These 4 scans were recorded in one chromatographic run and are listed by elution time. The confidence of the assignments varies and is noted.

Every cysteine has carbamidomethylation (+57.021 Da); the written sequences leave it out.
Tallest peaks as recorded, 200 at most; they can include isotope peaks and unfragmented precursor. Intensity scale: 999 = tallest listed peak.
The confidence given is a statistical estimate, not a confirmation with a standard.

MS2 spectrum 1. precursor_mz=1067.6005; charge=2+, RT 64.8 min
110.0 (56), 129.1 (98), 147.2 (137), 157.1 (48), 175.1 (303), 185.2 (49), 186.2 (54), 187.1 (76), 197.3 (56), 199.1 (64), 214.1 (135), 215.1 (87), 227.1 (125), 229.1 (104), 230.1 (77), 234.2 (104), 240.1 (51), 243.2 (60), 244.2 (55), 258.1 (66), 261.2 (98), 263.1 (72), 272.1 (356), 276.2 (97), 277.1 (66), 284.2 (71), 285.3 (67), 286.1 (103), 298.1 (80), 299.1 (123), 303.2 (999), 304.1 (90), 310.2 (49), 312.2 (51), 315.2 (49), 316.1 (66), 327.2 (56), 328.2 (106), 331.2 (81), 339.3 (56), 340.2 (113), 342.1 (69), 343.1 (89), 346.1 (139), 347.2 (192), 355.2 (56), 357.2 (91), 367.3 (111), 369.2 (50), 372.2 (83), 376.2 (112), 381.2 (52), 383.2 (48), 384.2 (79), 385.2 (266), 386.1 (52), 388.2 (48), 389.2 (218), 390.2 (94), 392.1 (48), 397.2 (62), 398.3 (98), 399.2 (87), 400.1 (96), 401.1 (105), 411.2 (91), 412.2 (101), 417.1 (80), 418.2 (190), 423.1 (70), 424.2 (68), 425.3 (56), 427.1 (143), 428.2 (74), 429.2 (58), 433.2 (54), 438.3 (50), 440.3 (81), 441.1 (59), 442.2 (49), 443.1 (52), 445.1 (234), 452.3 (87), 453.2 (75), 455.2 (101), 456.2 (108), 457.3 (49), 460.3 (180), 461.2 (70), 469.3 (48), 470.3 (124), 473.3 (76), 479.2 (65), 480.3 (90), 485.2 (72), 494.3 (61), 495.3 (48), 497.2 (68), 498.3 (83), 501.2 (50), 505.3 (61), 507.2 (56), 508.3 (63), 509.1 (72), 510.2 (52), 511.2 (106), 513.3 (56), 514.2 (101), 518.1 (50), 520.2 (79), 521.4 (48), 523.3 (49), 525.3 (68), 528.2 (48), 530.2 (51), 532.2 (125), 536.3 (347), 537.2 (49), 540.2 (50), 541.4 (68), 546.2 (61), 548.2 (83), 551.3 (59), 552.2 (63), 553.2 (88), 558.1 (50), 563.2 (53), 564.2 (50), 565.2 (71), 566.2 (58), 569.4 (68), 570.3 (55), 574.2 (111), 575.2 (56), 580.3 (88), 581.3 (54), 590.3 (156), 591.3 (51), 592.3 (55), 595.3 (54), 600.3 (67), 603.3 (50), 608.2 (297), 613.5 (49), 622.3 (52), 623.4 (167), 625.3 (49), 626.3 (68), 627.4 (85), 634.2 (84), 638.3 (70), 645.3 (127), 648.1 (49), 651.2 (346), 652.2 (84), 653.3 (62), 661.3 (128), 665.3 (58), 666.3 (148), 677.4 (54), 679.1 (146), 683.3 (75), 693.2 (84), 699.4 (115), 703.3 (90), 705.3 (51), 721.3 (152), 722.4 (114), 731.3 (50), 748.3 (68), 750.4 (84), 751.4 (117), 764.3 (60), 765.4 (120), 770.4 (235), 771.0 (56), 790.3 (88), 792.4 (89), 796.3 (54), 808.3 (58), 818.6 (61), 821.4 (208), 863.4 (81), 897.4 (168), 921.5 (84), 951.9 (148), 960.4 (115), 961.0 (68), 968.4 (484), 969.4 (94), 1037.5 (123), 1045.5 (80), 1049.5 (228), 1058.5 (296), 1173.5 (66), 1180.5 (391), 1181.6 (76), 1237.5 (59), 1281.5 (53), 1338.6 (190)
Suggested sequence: TGILLANLGTPDAPTPEAVKR, 99%
PTMs: none
Molecular formula: C94H160N26O30
Share of listed intensity explained: 25%
Backbone bonds with an ion: 12 of 20
Observed mass: 2133.186 Da
Interpreted peaks: 175.1 -> y1+, 303.2 -> y2+, 473.3 -> y4+, 699.4 -> y6+, 897.4 -> y8+, 968.4 -> y9+, 1180.5 -> y11+, 1338.6 -> y13+, 272.1 -> b3+, 385.2 -> b4+, 498.3 -> b5+, 683.3 -> b7+, 1237.5 -> b13+, 286.1 -> y2-NH3+, 384.2 -> y3-H2O+, 456.2 -> y4-NH3+, 367.3 -> b4-H2O+, 480.3 -> b5-H2O+, 551.3 -> b6-H2O+, 665.3 -> b7-H2O+, 666.3 -> b7-NH3+, 357.2 -> a4+, 470.3 -> a5+, 1058.5 -> precursor-H2O++, 386.1 -> b4+ M+1, 969.4 -> y9+ M+1, 1181.6 -> y11+ M+1

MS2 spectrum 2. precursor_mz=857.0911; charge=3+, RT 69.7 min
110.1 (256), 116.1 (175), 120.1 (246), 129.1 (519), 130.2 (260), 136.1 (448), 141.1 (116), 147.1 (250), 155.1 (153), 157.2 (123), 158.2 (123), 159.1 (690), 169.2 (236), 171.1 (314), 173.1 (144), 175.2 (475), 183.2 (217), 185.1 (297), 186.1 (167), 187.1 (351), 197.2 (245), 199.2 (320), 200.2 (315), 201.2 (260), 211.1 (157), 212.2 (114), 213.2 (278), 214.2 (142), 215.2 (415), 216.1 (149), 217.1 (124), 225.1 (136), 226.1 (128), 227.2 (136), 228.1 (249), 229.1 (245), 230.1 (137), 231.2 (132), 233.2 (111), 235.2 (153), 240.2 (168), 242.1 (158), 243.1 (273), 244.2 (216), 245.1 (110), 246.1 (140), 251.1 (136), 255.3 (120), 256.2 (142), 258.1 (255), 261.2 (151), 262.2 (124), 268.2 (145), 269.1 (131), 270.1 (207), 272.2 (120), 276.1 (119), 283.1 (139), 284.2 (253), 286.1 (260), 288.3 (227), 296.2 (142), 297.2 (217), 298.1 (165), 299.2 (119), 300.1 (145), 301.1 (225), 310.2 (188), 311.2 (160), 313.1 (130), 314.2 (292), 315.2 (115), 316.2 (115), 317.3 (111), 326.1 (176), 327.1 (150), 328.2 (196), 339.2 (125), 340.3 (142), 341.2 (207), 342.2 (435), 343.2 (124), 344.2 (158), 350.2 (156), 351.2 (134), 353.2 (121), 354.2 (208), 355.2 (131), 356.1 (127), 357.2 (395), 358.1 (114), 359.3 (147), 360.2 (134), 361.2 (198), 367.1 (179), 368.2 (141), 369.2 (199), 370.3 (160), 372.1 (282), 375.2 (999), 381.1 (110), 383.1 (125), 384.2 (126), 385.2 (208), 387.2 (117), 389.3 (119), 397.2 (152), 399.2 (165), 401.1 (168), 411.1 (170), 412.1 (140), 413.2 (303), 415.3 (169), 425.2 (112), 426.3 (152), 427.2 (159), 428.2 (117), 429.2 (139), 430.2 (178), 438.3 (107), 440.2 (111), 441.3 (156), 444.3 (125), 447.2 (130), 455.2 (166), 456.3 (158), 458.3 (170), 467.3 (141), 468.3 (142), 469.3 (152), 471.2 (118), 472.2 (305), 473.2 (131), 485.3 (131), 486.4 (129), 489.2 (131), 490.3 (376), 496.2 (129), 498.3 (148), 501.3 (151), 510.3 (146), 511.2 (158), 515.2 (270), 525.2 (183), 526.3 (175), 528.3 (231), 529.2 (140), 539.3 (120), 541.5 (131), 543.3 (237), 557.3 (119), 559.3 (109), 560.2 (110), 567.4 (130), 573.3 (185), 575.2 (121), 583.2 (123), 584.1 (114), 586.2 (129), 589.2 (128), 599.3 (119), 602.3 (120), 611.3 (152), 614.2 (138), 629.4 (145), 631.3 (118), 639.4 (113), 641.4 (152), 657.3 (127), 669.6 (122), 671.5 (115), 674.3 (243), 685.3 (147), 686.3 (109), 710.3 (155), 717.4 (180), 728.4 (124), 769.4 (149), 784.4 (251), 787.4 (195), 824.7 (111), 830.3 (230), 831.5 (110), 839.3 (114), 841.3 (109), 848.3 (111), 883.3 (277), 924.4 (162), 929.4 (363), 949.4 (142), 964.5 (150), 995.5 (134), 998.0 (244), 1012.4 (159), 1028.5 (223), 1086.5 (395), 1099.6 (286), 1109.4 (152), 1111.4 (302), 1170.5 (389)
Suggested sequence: STWVTPSAESADEVNAHLTTPLSR, 70%; alternatively STWVTPSAESADEVNAHLTTLPSR, 15%
Observed mass: 2568.251 Da
Interpreted peaks, assuming the first: 175.2 -> y1+, 472.2 -> y4+, 573.3 -> y5+, 674.3 -> y6+, 787.4 -> y7+, 924.4 -> y8+, 995.5 -> y9+, 669.6 -> y12++, 575.2 -> b5+, 830.3 -> b8+, 171.1 -> b2-H2O+, 357.2 -> b3-H2O+ or y3-H2O+, 375.2 -> y3+ or b3+, 110.1 -> imm. H, 159.1 -> imm. W, 473.2 -> y4+ M+1, 831.5 -> b8+ M+1

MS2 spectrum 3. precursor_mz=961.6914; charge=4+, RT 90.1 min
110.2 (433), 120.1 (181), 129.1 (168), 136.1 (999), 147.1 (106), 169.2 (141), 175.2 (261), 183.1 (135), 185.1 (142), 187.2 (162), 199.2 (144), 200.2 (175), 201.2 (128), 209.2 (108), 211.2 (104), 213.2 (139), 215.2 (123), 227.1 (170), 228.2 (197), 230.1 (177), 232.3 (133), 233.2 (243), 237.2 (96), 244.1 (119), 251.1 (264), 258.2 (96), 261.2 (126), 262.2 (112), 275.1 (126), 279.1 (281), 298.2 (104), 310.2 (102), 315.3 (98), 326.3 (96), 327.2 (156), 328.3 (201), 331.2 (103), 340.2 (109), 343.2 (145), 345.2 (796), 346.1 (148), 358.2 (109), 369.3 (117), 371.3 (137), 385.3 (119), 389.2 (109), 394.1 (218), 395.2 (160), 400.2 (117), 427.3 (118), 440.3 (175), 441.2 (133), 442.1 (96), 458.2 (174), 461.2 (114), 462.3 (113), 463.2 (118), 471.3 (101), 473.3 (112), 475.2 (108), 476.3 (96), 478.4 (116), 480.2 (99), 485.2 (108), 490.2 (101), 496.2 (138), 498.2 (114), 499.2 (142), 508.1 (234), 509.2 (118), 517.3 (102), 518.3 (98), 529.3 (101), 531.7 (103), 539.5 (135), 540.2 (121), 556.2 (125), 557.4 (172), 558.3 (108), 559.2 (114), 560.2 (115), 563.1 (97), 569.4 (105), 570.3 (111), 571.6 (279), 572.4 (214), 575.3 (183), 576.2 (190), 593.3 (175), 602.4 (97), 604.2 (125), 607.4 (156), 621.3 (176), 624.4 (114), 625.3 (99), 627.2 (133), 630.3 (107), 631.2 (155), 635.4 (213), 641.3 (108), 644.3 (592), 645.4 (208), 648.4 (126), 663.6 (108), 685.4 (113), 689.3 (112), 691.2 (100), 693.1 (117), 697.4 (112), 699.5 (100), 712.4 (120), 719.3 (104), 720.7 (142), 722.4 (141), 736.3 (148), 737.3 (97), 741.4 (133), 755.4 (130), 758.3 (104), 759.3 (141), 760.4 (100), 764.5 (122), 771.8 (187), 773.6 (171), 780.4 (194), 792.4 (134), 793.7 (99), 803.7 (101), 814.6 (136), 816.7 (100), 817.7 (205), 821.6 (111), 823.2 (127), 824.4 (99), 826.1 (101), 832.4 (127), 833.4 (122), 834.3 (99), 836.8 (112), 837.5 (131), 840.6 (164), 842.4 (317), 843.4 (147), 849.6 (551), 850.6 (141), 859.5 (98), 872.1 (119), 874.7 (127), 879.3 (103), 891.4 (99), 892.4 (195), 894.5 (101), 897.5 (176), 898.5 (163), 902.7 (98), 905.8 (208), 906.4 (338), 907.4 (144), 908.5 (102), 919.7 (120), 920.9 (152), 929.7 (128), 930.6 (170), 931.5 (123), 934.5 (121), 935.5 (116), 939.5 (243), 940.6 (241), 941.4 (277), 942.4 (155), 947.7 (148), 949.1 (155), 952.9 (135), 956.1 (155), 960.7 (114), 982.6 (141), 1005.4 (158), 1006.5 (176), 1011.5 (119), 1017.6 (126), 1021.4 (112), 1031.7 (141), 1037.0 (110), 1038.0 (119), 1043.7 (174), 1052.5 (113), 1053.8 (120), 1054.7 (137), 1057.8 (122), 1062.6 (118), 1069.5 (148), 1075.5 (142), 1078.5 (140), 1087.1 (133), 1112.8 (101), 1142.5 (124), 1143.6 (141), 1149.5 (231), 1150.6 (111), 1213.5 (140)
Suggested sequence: YDDNLDYTHIGHDISCNLGSLNIAHVM(ox)DSPDIGR, 99%
PTMs: oxidation on M27
Molecular formula: C162H247N47O58S2
Share of listed intensity explained: 21%
Backbone bonds with an ion: 16 of 33
Observed mass: 3842.736 Da
Interpreted peaks: 175.2 -> y1+, 345.2 -> y3+, 557.4 -> y5+, 644.3 -> y6+, 759.3 -> y7+, 906.4 -> y8+, 1005.4 -> y9+, 1142.5 -> y10+, 1213.5 -> y11+, 849.6 -> y16++, 279.1 -> b2+, 394.1 -> b3+, 508.1 -> b4+, 621.3 -> b5+, 736.3 -> b6+, 1017.6 -> b17++, 251.1 -> a2+, 110.2 -> imm. H, 136.1 -> imm. Y, 645.4 -> y6+ M+1, 907.4 -> y8+ M+1

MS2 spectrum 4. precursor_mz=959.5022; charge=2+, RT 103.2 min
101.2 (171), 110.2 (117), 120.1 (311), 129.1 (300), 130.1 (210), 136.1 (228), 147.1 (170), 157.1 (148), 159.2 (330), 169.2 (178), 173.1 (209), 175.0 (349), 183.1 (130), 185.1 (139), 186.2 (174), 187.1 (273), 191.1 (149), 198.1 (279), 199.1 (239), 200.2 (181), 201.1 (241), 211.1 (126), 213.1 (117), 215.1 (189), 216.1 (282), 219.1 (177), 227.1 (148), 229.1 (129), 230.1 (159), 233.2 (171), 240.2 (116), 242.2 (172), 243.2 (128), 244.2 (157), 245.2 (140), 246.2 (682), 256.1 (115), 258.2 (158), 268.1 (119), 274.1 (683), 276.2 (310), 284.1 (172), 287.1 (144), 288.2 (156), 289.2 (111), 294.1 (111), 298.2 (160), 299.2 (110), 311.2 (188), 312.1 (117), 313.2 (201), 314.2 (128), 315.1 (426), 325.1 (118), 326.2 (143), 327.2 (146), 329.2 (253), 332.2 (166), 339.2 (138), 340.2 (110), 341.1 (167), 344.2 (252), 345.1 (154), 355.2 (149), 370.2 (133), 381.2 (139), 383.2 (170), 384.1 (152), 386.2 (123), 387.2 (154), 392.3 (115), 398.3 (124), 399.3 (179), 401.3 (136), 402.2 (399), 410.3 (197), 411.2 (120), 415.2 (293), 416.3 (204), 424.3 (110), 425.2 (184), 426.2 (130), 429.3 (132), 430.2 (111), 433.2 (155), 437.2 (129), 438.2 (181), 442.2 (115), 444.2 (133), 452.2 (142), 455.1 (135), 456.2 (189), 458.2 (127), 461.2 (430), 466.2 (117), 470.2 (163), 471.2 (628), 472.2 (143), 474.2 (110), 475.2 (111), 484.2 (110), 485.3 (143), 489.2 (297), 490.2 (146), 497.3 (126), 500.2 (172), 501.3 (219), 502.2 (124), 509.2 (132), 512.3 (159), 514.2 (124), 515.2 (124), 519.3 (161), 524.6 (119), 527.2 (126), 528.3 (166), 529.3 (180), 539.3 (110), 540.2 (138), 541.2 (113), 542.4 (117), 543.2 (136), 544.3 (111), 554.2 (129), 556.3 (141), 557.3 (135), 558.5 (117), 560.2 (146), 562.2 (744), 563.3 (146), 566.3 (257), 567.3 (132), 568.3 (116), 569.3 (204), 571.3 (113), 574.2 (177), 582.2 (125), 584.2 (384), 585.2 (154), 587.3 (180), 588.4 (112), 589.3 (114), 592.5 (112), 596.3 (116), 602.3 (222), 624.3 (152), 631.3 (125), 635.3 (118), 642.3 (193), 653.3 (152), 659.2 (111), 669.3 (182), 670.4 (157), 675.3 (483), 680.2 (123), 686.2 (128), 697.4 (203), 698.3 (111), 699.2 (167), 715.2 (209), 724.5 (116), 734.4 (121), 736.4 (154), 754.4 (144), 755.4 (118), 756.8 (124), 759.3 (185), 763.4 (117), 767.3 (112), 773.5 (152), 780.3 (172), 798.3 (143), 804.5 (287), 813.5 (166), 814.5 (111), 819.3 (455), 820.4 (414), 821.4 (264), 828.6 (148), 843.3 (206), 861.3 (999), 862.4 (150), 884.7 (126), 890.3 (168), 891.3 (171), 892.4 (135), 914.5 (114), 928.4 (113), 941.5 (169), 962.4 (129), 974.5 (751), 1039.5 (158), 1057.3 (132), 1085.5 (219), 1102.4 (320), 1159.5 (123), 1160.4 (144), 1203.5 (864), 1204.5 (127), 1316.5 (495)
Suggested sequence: SWQSLLTQLGEITGQEK, 99%
PTMs: none
Molecular formula: C84H136N22O29
Share of listed intensity explained: 29%
Backbone bonds with an ion: 13 of 16
Observed mass: 1916.990 Da
Interpreted peaks: 147.1 -> y1+, 276.2 -> y2+, 461.2 -> y4+, 562.2 -> y5+, 675.3 -> y6+, 861.3 -> y8+, 974.5 -> y9+, 1102.4 -> y10+, 1203.5 -> y11+, 1316.5 -> y12+, 274.1 -> b2+, 402.2 -> b3+, 489.2 -> b4+, 602.3 -> b5+, 715.2 -> b6+, 129.1 -> y1-H2O+, 387.2 -> y3-NH3+, 444.2 -> y4-NH3+, 256.1 -> b2-H2O+, 471.2 -> b4-H2O+, 584.2 -> b5-H2O+, 697.4 -> b6-H2O+, 1039.5 -> b9-H2O+, 246.2 -> a2+, 574.2 -> a5+, 159.2 -> imm. W, 563.3 -> y5+ M+1, 862.4 -> y8+ M+1, 1204.5 -> y11+ M+1

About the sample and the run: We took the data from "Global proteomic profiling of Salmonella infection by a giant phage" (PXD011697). The biological material was derived from Salmonella phage SPN3US. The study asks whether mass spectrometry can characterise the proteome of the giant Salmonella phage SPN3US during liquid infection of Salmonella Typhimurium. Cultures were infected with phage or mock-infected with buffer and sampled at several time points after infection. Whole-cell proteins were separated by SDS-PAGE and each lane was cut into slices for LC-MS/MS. The proteins underwent trypsin digestion. The experiment used Orbitrap Fusion Lumos as its mass spectrometer. Low-resolution MS/MS; allow 0.5 m/z on fragment masses.